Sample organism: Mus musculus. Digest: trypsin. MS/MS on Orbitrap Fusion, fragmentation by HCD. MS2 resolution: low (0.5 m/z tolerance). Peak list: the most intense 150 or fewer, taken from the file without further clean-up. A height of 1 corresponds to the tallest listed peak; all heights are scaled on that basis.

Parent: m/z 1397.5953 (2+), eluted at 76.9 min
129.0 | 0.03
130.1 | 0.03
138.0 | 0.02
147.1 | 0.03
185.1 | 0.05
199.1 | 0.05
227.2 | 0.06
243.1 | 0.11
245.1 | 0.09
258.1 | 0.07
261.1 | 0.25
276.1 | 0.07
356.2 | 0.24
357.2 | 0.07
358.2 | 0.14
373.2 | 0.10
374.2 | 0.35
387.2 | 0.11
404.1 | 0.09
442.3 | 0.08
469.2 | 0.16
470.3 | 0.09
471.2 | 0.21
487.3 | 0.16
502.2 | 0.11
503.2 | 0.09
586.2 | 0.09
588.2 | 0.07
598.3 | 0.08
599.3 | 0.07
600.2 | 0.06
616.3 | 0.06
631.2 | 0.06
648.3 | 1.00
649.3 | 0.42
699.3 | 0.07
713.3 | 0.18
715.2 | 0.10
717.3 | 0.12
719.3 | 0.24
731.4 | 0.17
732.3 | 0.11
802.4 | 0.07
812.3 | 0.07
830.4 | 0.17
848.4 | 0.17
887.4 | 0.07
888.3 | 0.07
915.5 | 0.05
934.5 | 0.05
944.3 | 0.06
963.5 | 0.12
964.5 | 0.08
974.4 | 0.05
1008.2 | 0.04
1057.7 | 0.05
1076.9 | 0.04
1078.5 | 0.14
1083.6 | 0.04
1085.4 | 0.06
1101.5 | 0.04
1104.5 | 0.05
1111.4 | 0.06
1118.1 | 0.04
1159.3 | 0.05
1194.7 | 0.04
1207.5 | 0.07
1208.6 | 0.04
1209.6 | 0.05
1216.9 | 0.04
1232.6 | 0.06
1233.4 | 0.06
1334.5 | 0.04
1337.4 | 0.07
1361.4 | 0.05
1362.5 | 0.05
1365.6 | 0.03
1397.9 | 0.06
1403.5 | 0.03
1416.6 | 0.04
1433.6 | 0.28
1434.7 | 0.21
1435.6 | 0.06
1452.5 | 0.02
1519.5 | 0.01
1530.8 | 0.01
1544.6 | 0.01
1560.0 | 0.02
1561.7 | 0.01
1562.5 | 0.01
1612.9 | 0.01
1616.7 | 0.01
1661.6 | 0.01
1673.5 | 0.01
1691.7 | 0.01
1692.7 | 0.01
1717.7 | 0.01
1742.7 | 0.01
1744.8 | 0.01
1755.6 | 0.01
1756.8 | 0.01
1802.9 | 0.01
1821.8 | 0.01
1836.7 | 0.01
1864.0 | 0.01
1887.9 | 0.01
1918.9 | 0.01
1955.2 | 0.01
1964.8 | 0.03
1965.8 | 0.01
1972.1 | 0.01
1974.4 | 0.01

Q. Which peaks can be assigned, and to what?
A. y1 147.1, y2 276.1, y3 404.1, y5 648.3, y6 719.3, y7 848.4, y8 963.5, y9 1078.5, y10 1207.5, y12 1433.6, y12(2+) 717.3, y17 1964.8, b2 261.1, b3 374.2, b4 487.3, b5 616.3, b6 731.4, b7 830.4, b8 887.4, b9 974.4, b11 1232.6, y1-18 129.0, y2-18 258.1, y3-17 387.2, y5-17 631.2, y12-17 1416.6, b2-18 243.1, b3-18 356.2, b4-18 469.2, b5-18 598.3, b6-18 713.3, b7-18 812.3, b10-18 1085.4, a5 588.2, a7 802.4, b3-18 13C 357.2, y5 13C 649.3, b6 13C 732.3, y8 13C 964.5, y10 13C 1208.6, b11 13C 1233.4, y12 13C 1434.7, y17 13C 1965.8

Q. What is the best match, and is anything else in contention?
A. EMLLEDVGSEEEPEEDDEAPFQEK, probability 0.99